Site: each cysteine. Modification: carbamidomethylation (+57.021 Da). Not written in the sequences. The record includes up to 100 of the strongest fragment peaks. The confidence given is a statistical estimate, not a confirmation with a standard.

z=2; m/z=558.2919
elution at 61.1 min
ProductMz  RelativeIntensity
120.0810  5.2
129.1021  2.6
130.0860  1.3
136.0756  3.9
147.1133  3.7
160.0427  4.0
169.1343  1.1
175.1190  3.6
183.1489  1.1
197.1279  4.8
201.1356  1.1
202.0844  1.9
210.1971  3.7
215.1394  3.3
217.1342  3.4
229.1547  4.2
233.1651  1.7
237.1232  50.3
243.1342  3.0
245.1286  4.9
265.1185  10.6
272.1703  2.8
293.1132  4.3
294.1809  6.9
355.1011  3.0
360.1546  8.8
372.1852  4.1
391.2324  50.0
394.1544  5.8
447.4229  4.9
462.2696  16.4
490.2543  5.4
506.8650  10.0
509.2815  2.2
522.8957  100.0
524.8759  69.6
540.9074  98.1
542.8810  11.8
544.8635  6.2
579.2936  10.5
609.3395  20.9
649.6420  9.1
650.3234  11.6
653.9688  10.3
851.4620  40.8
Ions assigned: 120.0810 = Imm-F; 129.1021 = y1-H2O; 130.0860 = y1-NH3; 136.0756 = Imm-Y; 147.1133 = y1; 237.1232 = a2; 265.1185 = b2; 294.1809 = y2; 391.2324 = y3; 394.1544 = b3; 462.2696 = y4; 609.3395 = y5; 851.4620 = y7
Best candidate: TYEIFAPFK
ID confidence: 99%
Competing matches: n/a
Modifications: none; Chemical formula: C56H78N10O14; Calculated mass: 1114.5699 Da; Precursor error: -0.6 ppm; Measured neutral mass: 1114.569 Da

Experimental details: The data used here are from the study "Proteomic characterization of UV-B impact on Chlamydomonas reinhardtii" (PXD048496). Sample organism: Chlamydomonas reinhardtii. Recorded for this sample: material: cells, membrane-enriched pellet; treatment: UV-B; time: 16 h; medium: High Salt Medium. Protease for the digest: trypsin. MS used: Q Exactive HF.